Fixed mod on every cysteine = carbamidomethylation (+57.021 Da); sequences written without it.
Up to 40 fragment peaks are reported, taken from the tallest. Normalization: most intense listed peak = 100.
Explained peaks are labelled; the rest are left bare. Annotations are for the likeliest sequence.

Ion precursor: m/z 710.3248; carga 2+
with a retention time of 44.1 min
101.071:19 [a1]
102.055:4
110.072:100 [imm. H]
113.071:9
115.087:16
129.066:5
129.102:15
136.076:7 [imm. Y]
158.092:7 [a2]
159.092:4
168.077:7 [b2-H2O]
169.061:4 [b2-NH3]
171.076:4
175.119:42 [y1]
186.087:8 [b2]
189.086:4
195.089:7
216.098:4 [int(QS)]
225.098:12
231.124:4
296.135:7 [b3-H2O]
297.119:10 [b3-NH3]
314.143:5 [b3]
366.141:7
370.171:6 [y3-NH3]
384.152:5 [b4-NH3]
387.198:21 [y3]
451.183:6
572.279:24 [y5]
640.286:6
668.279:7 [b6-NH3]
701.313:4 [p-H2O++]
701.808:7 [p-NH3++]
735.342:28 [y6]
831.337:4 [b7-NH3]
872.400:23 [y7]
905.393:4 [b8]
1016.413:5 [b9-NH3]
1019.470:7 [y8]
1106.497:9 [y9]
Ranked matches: {"QGQSFHYGQPDR": "99%"}
Modified residues: none; Formula: C61H86N20O20; Calculated mass: 1418.6327 Da; Precursor mass error: +1.6 ppm; Cleavages seen: 9 of 11; From protein: Repetin (RPTN, Q6XPR3); Residues: 517-528; Residues whose order the peaks leave open: Q1-G2, P10-D11

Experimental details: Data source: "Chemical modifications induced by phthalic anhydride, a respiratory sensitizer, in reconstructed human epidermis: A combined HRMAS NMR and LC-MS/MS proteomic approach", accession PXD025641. The sample was taken from Homo sapiens. Digested with trypsin. Note that the instrument was Q Exactive HF.